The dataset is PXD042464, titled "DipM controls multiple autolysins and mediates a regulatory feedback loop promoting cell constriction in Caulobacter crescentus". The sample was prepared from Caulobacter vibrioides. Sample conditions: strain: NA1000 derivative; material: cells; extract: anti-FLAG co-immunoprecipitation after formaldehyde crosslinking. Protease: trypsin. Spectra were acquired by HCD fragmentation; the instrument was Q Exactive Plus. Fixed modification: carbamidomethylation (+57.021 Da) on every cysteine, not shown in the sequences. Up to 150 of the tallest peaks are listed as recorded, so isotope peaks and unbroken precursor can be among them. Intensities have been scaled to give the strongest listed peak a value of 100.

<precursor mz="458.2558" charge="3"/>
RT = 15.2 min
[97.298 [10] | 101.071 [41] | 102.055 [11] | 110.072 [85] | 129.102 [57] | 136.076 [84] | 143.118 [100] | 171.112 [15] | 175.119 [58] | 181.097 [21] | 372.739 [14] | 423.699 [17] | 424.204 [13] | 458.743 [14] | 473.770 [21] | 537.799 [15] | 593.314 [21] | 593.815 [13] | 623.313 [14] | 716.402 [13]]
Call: AVQGASDTQLKVR
ID confidence: 90%
Modifications: none
Explained intensity: 47%
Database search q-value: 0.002
From protein: Membrane fusion protein (MFP) family protein (rsaE, A0A0H3C6E1)
Organism: Caulobacter vibrioides
Precursor neutral mass: 1371.746 Da
Order taken from the database: A1-V2, G4-A5, S6-D7, T8-V12
Fragment matches: 101.071 -> imm Q, 143.118 -> a2, 171.112 -> b2, 175.119 -> y1, 372.739 -> y6++, 473.770 -> y8++, 537.799 -> y10++, 593.314 -> y11-NH3++, 593.815 -> y11-NH3++ M+1